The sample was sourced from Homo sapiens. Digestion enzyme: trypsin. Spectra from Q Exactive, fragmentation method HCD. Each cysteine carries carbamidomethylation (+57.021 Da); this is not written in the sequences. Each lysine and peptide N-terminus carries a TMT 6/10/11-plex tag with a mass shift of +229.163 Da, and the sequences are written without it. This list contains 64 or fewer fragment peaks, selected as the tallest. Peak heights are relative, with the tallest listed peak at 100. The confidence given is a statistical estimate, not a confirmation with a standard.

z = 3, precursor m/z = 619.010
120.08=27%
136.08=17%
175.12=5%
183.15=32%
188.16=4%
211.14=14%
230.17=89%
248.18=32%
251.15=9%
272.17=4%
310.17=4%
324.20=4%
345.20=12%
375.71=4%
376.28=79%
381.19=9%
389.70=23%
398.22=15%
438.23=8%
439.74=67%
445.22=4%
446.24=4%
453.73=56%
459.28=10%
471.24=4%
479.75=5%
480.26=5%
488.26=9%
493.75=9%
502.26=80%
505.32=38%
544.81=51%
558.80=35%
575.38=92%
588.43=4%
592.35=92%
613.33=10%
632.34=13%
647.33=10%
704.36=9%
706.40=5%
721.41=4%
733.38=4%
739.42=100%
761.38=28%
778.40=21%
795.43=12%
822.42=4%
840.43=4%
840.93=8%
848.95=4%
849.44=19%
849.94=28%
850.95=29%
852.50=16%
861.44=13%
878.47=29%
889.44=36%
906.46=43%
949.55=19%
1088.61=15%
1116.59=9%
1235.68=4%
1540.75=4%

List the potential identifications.
DRYGGQPLFSEK
How sure: 0.99

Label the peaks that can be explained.
120.08,immonium F
136.08,immonium Y
183.15,internal PL-28
211.14,internal PL
230.17,tag ion
251.15,b2(2+)
345.20,b1
376.28,y1
381.19,b5-17(2+)
389.70,b5(2+)
445.22,b6-17(2+)
453.73,b6(2+)
493.75,b7-17(2+)
502.26,b7(2+)
505.32,y2
558.80,b8(2+)
592.35,y3
613.33,prec-17(3+)
632.34,b9(2+)
647.33,b3-17
704.36,b4-17
721.41,y4-18
739.42,y4
761.38,b5-17
778.40,b5
852.50,y5
878.47,a6
889.44,b6-17
906.46,b6
949.55,y6
1088.61,a8
1116.59,b8

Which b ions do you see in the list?
b1, b2, b5, b6, b7, b8 and b9.